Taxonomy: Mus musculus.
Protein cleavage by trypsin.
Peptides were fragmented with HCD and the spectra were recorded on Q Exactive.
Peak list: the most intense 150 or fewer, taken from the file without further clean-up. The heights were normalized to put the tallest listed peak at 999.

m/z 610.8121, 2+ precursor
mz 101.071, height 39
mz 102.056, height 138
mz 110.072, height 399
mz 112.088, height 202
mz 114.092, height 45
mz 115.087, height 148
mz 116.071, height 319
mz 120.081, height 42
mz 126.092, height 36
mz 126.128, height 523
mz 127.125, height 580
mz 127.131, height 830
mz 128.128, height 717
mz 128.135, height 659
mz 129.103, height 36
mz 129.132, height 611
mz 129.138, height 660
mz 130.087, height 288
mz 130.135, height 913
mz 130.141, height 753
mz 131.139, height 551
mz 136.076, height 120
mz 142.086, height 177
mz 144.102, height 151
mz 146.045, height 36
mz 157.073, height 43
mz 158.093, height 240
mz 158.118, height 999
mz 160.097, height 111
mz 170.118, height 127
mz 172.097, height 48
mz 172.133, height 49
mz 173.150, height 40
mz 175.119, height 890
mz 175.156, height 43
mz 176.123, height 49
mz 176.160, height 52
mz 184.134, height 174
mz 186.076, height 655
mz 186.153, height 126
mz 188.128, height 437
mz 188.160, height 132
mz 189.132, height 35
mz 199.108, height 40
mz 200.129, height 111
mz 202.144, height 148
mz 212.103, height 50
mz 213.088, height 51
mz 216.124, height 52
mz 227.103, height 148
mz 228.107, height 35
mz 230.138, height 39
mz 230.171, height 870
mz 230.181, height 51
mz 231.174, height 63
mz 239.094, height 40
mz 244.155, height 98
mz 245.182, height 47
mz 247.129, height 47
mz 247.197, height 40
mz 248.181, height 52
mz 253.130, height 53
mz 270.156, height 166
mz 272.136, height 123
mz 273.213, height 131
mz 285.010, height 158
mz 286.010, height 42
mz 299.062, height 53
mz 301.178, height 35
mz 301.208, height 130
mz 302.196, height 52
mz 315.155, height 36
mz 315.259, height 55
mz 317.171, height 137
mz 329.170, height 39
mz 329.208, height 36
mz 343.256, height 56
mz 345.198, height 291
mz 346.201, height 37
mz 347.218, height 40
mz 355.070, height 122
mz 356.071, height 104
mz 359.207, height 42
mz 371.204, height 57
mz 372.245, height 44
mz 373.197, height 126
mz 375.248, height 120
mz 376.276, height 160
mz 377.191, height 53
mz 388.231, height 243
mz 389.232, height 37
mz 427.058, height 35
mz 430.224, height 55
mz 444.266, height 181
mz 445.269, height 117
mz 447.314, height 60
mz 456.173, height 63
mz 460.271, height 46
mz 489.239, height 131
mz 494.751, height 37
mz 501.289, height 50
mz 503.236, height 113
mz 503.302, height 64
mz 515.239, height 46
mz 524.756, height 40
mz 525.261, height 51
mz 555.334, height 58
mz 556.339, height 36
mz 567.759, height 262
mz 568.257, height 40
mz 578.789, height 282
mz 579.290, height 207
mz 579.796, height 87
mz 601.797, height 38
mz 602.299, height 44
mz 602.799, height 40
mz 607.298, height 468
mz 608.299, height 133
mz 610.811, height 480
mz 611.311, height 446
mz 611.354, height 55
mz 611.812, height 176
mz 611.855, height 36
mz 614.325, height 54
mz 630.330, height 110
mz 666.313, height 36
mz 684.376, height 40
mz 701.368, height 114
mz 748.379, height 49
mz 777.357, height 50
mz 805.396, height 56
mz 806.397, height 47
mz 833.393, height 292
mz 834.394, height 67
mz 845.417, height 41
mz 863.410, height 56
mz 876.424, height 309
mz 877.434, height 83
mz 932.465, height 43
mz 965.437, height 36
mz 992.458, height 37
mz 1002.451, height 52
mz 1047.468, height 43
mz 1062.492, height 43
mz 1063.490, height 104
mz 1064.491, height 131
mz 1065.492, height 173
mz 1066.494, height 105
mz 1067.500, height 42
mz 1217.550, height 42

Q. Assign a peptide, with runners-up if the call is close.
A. [+229.1629]-DVM[+31.9898]PEVNR [fairly confident, 90%]

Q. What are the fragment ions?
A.
ion	m/z
y1	175.12
y3	388.23
y5	614.33
y6	777.36
y7	876.42
b1	345.20
b2	444.27
b3	607.30
b5	833.39
b6	932.47
y1-NH3	158.09
y2-NH3	272.14
y3-NH3	371.20
a5	805.40
precursor-NH3^2	602.30
precursor^2	610.81
Imm-E	102.06
Imm-R-NH3	112.09
intact tag	230.17
reporter	126.13
reporter	127.13
reporter	127.13
reporter	128.13
reporter	128.14
reporter	129.13
reporter	129.14
reporter	130.14
reporter	130.14
reporter	131.14
y1 iso1	176.12
intact tag iso1	231.17
b1 iso1	346.20
y3 iso1	389.23
b2 iso1	445.27
precursor-NH3^2 iso1	602.80
b3 iso1	608.30
precursor^2 iso1	611.31
precursor^2 iso2	611.81
a5 iso1	806.40
b5 iso1	834.39
y7 iso1	877.43

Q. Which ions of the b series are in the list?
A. b1, b2, b3, b5 and b6.

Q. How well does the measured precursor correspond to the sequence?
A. Error +2.2 ppm vs. calculated m/z 610.8108.